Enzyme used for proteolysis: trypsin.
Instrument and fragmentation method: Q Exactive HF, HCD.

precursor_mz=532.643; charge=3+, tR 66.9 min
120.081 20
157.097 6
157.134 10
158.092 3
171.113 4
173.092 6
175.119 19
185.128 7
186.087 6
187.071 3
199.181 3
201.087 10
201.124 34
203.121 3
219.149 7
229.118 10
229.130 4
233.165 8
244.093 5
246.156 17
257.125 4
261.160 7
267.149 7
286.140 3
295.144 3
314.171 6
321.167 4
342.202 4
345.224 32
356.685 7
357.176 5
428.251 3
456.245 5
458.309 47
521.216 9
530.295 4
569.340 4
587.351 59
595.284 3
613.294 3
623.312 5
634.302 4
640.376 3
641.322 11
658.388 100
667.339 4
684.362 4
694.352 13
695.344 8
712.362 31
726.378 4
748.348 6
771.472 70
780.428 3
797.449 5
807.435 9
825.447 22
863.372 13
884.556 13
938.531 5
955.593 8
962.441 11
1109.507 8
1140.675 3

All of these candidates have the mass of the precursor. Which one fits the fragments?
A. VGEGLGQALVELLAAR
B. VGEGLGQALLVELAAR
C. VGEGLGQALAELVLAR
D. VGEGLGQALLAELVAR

Select D (VGEGLGQALLAELVAR). Count of matched b and y ions: 12 for A, 14 for B, 13 for C and 17 for D.

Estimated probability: 99%
Fragment matches: 175.12 [y1] | 246.16 [y2] | 345.22 [y3] | 458.31 [y4] | 587.35 [y5] | 658.39 [y6] | 771.47 [y7] | 884.56 [y8] | 955.59 [y9] | 1140.68 [y11] | 157.10 [b2] | 286.14 [b3] | 456.25 [b5] | 641.32 [b7] | 712.36 [b8] | 825.45 [b9] | 938.53 [b10] | 158.09 [y1-NH3] | 229.13 [y2-NH3] | 569.34 [y5-H2O] | 640.38 [y6-H2O] | 623.31 [b7-H2O] | 694.35 [b8-H2O] | 807.44 [b9-H2O] | 428.25 [a5] | 797.45 [a9] | 157.13 [internal-AL-CO] | 171.11 [internal-GL] | 173.09 [internal-AE-CO] | 185.13 [internal-AL] | 186.09 [internal-GQ] | 187.07 [internal-GE] | 201.09 [internal-AE] | 244.09 [internal-GEG] | 257.13 [internal-GQA] | 314.17 [internal-LAE] | 342.20 [internal-ELV] | 357.18 [internal-GEGL]